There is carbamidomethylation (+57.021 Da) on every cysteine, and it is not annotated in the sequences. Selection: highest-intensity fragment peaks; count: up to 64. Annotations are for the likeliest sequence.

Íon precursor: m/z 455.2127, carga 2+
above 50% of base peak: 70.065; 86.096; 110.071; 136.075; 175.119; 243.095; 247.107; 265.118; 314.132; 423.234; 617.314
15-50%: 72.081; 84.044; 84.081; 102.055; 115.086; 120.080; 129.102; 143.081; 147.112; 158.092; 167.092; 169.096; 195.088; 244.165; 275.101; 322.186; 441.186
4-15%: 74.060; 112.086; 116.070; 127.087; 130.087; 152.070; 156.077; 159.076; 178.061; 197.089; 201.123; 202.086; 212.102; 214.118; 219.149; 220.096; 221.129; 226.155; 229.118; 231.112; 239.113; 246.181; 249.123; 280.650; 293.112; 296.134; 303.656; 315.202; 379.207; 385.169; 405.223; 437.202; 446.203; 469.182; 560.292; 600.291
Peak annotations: 175.119 y1; 322.186 y2; 423.234 y3; 560.292 y4; 280.650 y4^2; 617.314 y5; 293.112 b2; 158.092 y1-NH3; 405.223 y3-H2O; 600.291 y5-NH3; 275.101 b2-H2O; 469.182 b4-H2O; 102.055 a1; 265.118 a2; 446.203 p-H2O^2; 167.092 internal GH-CO; 195.088 internal GH; 221.129 internal TF-CO; 231.112 internal TF-H2O; 239.113 internal HT; 249.123 internal TF; 296.134 internal GHT; 74.060 immonium T; 84.044 immonium E-H2O; 110.071 immonium H; 112.086 immonium R-NH3; 120.080 immonium F; 136.075 immonium Y
Rank 1: EYGHTFR
Reliability: 0.99
PTMs: none | Chemical formula: C41H56N12O12 | Precursor mass error: -3.5 ppm | Share of listed intensity explained: 50% | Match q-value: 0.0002 | Protein match: Small ribosomal subunit protein mS39 (PTCD3, Q96EY7) | Taxon: Homo sapiens | Precursor neutral mass: 908.411 Da | Order not shown by the fragments: E1-Y2

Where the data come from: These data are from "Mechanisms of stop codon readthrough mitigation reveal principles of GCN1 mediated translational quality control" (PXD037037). Species in the dataset: Caenorhabditis elegans and Homo sapiens. Digested with trypsin. Mass spectrometer: Q Exactive HF. Fragmentation method: HCD.